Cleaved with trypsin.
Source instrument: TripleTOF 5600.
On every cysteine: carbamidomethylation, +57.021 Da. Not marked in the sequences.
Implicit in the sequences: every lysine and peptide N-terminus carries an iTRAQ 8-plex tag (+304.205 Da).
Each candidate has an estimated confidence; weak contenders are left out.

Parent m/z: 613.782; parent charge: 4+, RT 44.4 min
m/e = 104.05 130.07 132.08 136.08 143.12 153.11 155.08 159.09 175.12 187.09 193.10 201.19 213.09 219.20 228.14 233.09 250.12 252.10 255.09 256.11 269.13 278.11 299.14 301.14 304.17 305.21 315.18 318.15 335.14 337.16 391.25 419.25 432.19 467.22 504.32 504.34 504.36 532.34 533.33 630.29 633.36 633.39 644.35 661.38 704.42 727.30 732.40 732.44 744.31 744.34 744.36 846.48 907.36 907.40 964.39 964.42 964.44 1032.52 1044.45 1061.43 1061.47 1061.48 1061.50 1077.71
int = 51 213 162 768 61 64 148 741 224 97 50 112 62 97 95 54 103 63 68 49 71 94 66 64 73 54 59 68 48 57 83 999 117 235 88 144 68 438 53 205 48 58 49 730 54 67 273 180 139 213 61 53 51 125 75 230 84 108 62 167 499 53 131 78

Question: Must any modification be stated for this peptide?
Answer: The answer is no.

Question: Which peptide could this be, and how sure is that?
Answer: NLEAWGGLMDPGYNYYER
Reliability: high

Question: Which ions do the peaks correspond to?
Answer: 175.12 (y1); 304.17 (y2); 467.22 (y3); 630.29 (y4); 744.34 (y5); 907.40 (y6); 964.42 (y7); 1061.47 (y8); 419.25 (b1); 532.34 (b2); 661.38 (b3); 1032.52 (b7); 727.30 (y5-NH3); 1044.45 (y8-NH3); 644.35 (b3-NH3); 391.25 (a1); 504.34 (a2); 633.39 (a3); 155.08 (int. PG); 278.11 (int. YN); 432.19 (int. PGYN); 104.05 (imm. M); 136.08 (imm. Y); 159.09 (imm. W)

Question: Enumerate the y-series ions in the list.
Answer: y1, y2, y3, y4, y5, y6, y7 and y8.

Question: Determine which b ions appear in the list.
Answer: b1, b2, b3 and b7.